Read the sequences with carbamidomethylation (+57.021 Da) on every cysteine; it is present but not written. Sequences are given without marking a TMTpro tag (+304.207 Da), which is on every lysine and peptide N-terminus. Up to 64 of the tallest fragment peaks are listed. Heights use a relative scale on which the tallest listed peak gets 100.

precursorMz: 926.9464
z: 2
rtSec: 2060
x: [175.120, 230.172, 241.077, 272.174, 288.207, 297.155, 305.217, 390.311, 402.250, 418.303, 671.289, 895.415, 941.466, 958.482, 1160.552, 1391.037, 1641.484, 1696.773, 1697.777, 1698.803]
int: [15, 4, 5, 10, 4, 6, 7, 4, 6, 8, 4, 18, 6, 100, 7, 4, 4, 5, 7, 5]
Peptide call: ICDSDPAQMENIR (prob. 99%)
Chemical formula: C69[13C]7H126N20[15N]2O27S2
Precursor mass error: +0.1 ppm
Share of listed intensity explained: 78%
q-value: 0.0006
Protein: Adhesion G protein-coupled receptor L3 (Adgrl3, Q80TS3)
Residues: 133-145
Taxon: Mus musculus
Order not fixed by the main ion series: C2-D3, S4-D5, P6-E10
Labelled peaks: 175.120 (y1); 288.207 (y2); 305.217 (whole tag); 390.311 (a1); 402.250 (y3); 418.303 (b1); 671.289 (internal PAQMEN); 895.415 (b5); 941.466 (y8-17); 958.482 (y8); 1160.552 (y10)

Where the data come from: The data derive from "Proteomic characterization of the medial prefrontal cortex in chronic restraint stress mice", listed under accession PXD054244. The sample was taken from Mus musculus. Conditions of this sample: material: medial prefrontal cortex. Digest: trypsin. Mass spectrometer: Orbitrap Fusion Lumos.